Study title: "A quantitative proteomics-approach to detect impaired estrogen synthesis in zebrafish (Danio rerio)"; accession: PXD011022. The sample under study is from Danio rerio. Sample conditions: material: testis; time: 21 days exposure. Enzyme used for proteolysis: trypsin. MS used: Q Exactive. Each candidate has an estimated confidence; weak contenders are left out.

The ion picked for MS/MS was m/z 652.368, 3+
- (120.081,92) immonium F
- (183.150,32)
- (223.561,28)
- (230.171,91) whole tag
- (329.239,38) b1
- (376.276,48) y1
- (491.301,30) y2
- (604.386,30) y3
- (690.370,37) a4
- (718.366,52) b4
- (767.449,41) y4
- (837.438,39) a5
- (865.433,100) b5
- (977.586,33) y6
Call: [TMT6plex]-VMEEFLPLYLDK[TMT6plex]
Est. probability: 0.99
Alternatives: none
Modified residues: a TMT 6/10/11-plex tag on the N-terminus and a TMT 6/10/11-plex tag on K12
Theoretical neutral mass: 1954.0891 Da
Bond coverage: 8 of 11
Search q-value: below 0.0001
Protein match: Aldehyde dehydrogenase family 3 member A2b isoform X1 (aldh3a2b, A0AC58I8M7)
Position in protein: 149-160
Neutral mass: 1954.082 Da
Residues whose order the peaks leave open: M2-E4, P7-L8